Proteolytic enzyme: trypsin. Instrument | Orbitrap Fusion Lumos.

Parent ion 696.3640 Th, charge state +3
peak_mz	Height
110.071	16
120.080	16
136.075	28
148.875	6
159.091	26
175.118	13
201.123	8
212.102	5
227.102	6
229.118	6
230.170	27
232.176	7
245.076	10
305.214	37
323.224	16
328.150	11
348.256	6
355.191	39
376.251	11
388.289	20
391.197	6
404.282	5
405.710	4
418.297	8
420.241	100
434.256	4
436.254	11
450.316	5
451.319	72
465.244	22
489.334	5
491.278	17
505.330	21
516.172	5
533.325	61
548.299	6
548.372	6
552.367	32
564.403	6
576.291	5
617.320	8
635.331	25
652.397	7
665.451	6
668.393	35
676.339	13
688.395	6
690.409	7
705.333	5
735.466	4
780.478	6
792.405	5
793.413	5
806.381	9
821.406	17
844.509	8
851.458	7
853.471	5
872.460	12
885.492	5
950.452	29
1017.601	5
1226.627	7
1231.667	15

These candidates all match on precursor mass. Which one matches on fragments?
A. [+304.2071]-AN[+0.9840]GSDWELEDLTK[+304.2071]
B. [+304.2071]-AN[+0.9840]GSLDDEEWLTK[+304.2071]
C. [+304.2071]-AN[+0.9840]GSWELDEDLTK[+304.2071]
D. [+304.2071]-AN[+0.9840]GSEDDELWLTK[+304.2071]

The answer is [+304.2071]-AN[+0.9840]GSWELDEDLTK[+304.2071], option C. b and y ions that find a matching peak: 8 for A, 7 for B, 10 for C and 7 for D.

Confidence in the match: 99%
Identified fragments:
ion	m/z
y1	451.319
cleaved tag	305.214
y2	552.367
b6	950.452
imm W	159.091
b4	635.331
b5	821.406
b2	491.278
b1	376.251
b4-H2O	617.320
b3	548.299
a1	348.256
y4	780.478
y3	665.451
a5	793.413